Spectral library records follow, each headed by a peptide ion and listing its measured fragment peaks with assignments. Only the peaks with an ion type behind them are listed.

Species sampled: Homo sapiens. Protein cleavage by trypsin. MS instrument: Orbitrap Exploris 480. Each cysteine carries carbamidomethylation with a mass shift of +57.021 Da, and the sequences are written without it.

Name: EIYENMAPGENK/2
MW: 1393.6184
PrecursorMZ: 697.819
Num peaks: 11
136.076 51 Imm-Y
215.139 53 a2
243.134 24 b2
261.156 13 y2
544.274 100 y5
615.312 40 y6
746.354 17 y7
762.317 11 b6-18
860.396 33 y8
989.438 24 y9
1152.500 38 y10
Probability correct: 99%

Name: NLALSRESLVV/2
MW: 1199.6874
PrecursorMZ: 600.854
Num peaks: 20
102.055 9 Imm-E
118.086 15 y1
173.129 15 internal LS-28
183.113 9 internal LS-18
200.140 81 a2
201.123 12 internal LS
217.155 28 y2
228.135 55 b2
299.172 29 b3
427.231 9 b8-18^2
436.236 11 b8^2
483.774 8 b9-18^2
789.448 31 y7
853.452 9 b8-18
871.466 27 b8
902.533 48 y8
956.555 16 a9
973.570 93 y9
984.549 100 b9
1083.616 19 b10
Probability correct: 99%

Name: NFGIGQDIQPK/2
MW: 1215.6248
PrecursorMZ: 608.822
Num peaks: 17
101.071 11 Imm-Q
120.081 29 Imm-F
129.102 11 y1-18
234.124 87 a2
244.166 36 y2
262.119 60 b2
319.140 52 b3
355.199 7 y3-17
372.223 8 y3
485.310 10 y4
551.797 7 y10^2
599.820 7 parent-18^2
600.335 16 y5
728.395 9 y6
785.417 100 y7
898.499 19 y8
955.523 99 y9
Probability correct: 99%